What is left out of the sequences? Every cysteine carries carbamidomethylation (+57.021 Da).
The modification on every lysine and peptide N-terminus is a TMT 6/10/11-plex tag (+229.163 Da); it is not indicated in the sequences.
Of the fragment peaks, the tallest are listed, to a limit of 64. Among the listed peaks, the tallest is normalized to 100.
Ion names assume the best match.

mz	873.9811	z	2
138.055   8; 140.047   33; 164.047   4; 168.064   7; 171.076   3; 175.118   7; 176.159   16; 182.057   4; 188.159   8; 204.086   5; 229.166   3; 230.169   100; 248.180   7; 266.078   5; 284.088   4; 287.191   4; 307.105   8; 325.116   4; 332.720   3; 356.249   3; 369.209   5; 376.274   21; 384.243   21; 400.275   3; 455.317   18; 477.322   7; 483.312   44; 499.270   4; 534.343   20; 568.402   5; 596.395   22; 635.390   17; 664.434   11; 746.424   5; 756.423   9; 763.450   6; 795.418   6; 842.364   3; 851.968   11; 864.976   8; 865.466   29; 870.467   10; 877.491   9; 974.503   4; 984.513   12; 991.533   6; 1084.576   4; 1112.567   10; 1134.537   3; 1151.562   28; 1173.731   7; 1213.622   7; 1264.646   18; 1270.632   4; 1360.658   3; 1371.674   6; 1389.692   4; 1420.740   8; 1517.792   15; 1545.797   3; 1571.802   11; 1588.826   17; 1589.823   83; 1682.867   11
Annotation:
230.169  tag ion
483.312  b3
865.466  precursor-NH3 2+
1151.562  y8
596.395  b4
376.274  y1
384.243  b2
534.343  y3
1264.646  y9
455.317  a3
635.390  y4
984.513  b7
1112.567  b8
870.467  b6
756.423  b5
877.491  y6
864.976  precursor-H2O 2+
1420.740  y11
477.322  y2
1213.622  b9
763.450  y5
1371.674  b11
991.533  y7
746.424  y5-NH3
568.402  a4
1270.632  b10
974.503  y7-NH3
1084.576  a8
1134.537  y8-NH3
356.249  a2
Top hit: PGVICNNQTGTK, probability 99%
PTMs: only the fixed ones
Elemental formula: C68[13C]8H129N19[15N]2O23S
Matched intensity: 58%
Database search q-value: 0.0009
Order not fixed by the main ion series: none

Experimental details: Sample organism: Nematostella vectensis. Recorded for this sample: material: decellularized mesoglea (extracellular matrix). Cleaved with trypsin. Instrument of acquisition: Q Exactive.